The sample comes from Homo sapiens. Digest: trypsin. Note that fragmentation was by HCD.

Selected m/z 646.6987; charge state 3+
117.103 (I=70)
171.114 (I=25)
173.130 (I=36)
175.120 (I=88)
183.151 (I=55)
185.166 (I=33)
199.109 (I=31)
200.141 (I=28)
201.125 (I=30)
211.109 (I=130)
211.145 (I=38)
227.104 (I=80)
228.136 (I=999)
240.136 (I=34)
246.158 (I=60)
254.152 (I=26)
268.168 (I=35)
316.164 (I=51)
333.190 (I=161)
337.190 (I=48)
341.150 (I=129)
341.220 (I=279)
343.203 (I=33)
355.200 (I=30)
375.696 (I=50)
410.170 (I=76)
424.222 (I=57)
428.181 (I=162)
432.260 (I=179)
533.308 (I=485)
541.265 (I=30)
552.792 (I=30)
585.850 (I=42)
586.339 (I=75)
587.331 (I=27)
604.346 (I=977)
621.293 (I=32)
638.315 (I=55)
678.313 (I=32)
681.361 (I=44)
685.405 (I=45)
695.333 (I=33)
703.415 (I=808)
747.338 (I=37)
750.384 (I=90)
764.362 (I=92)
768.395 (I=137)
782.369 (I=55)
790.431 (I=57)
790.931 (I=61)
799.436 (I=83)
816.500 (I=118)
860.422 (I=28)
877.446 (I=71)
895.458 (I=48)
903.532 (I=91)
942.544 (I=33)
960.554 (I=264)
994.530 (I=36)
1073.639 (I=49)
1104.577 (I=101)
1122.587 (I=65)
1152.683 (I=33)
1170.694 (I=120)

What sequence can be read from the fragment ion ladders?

The precursor at m/z 646.6987 with charge 3+ has a neutral mass of 1937.074 Da.

Take water plus a proton (19.018) as the start and read the y series from the C-terminus:
y1 175.120: +156.102 = R
y2 246.158: +71.038 = A
y3 333.190: +87.032 = S
y4 432.260: +99.070 = V
y5 533.308: +101.048 = T
y6 604.346: +71.038 = A
y7 703.415: +99.069 = V
y8 816.500: +113.085 = L/I
y9 903.532: +87.032 = S
y10 960.554: +57.022 = G
y11 1073.639: +113.085 = L/I
y12 1170.694: +97.055 = P
Remaining mass between the last y ion and MH+: 767.39 = a gap that this step does not resolve

In the b series, reading runs from the N-terminus and begins at a proton (1.007):
b2 228.136: +227.129 = tentatively A + R, or L/I + N, or Q + V, order unknown
b3 341.220: +113.084 = L/I
b 681.361: +340.141 = a gap that this step does not resolve
b 768.395: +87.034 = S
b 1122.587: +354.192 = a gap that this step does not resolve

Reading, N- to C-terminus: <gap 227.129>L<gap 340.141>SPLGSLVATVSAR (unresolved stretches are given as masses). Leu and Ile weigh the same, so both are written L.

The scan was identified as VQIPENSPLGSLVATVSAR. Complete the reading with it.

VQ weighs 227.127, for the gap of 227.129.
PEN weighs 340.138, for the gap of 340.141.
Whole peptide: calculated 1937.058 Da, measured 1937.074.

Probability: 99%
Labelled peaks: y1 = 175.120, y2 = 246.158, y3 = 333.190, y4 = 432.260, y5 = 533.308, y6 = 604.346, y7 = 703.415, y8 = 816.500, y9 = 903.532, y10 = 960.554, y11 = 1073.639, y12 = 1170.694, y12 2+ = 585.850, y16 2+ = 799.436, b2 = 228.136, b3 = 341.220, b6 = 681.361, b7 = 768.395, b11 = 1122.587, y3-NH3 = 316.164, y6-H2O = 586.339, y7-H2O = 685.405, y7-H2O 2+ = 343.203, y10-H2O = 942.544, y12-H2O = 1152.683, y16-H2O 2+ = 790.431, y16-NH3 2+ = 790.931, b2-NH3 = 211.109, b7-H2O = 750.384, b11-H2O = 1104.577, a2 = 200.141, int(LG) = 171.114, int(SL-CO) = 173.130, int(IP-CO) = 183.151, int(PE-CO) = 199.109, int(SL) = 201.125, int(IP) = 211.145, int(PE) = 227.104, int(PLG) = 268.168, int(PEN) = 341.150, int(SPLG) = 355.200, int(PENS) = 428.181, int(PENSPL) = 638.315